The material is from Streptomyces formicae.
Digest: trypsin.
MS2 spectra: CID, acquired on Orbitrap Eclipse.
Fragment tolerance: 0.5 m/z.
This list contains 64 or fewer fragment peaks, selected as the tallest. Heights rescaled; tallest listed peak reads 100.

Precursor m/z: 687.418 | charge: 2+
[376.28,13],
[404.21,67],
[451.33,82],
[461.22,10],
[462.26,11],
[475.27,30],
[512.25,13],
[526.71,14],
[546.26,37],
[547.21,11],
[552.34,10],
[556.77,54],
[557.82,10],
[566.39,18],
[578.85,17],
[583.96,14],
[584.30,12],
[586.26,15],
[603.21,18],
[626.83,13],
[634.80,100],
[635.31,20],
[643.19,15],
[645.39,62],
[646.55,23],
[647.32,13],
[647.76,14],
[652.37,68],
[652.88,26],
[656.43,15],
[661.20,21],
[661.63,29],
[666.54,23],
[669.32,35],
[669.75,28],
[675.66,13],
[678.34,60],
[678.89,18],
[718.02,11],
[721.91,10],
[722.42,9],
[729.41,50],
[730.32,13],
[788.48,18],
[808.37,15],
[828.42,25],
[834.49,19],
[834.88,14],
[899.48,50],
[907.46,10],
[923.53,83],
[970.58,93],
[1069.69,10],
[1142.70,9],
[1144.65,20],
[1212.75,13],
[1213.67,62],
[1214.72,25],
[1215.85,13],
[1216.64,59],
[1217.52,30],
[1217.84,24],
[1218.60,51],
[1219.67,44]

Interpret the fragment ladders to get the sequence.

Precursor neutral mass is 1372.821 Da (m/z 687.418, charge state 2+).

The y series is read from the C-terminus and starts from water plus a proton (19.018):
y1 451.33: +432.31 = K(+304.21)
y2 566.39: +115.06 = D
y3 729.41: +163.02 = Y
y4 828.42: +99.01 = V
y5 899.48: +71.06 = A
y6 970.58: +71.10 = A
Last y ion to MH+: 403.25 = V with the terminal +304.21

For the b series, read from the N-terminus and start from a proton (1.007):
b1 404.21: +403.20 = V with the terminal +304.21
b2 475.27: +71.06 = A
b3 546.26: +70.99 = A
b4 645.39: +99.13 = V
b5 808.37: +162.98 = Y
b6 923.53: +115.16 = D
Step from the last b ion to MH+ less water: 432.29 = K(+304.21)

matched_peptide = [TMTpro]-VAAVYDK[TMTpro]; calculated_mass = 1372.821 Da.

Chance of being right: 0.99
Identified fragments: y6 (970.58), b6 (923.53), y1 (451.33), b1 (404.21), b4 (645.39), p-H2O++ (678.34), y3 (729.41), y5 (899.48), b3 (546.26), b2 (475.27), y4 (828.42), b4 13C (646.55), y2 (566.39), b5 (808.37), y3 13C (730.32), a1 (376.28), b3 13C (547.21)